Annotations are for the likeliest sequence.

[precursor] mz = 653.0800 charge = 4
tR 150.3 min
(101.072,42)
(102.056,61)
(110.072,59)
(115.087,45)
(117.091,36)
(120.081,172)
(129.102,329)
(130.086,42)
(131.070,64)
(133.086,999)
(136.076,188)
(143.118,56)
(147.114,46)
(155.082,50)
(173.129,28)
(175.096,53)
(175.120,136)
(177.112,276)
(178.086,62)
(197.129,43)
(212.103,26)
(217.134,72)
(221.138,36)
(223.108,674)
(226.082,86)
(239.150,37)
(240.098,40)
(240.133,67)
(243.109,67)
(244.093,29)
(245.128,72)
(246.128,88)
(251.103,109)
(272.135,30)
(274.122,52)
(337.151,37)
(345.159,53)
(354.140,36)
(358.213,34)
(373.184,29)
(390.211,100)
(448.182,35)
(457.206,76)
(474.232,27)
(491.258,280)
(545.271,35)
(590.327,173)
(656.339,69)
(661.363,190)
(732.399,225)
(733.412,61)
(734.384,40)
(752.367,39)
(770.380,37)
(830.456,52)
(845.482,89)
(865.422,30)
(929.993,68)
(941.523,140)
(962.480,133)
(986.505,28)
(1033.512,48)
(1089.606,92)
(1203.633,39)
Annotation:
  175.12 y1 +R
  390.21 y3 +TN
  491.26 y4 +T
  590.33 y5 +V
  661.36 y6 +A
  732.40 y7 +A
  845.48 y8 +L
  1089.61 y10 +PF
  1203.63 y11 +N
  929.99 y17++
  251.10 b2 +SY
  272.14 y2-NH3
  373.18 y3-NH3
  474.23 y4-NH3
  223.11 a2
  212.10 internal NP
  217.13 internal PF-CO
  244.09 internal N[+0.9840]Q
  245.13 internal PF
  358.21 internal PFL
  457.21 internal PPFD
  656.34 internal PPFDAK
  101.07 imm Q
  102.06 imm E
  120.08 imm F
  136.08 imm Y
First choice: SYEN[+0.9840]QKPPFDAKNPFLAAVTTNR [0.60]; or SYENQ[+0.9840]KPPFDAKNPFLAAVTTNR [0.35]
Localization is not certain.
Source protein: NADPH--cytochrome P450 reductase (POR, P16435)
Protein positions: 268-290
Measured neutral mass: 2608.291 Da

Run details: The sample derives from Homo sapiens. Experimental condition: material: peripheral blood mononuclear cells; treatment: inflammatory stimulation; extract: cytoplasmic protein fraction; method: Q Exactive, shotgun LC-MS/MS. Cleavage enzyme: trypsin. How were the ions fragmented? By HCD.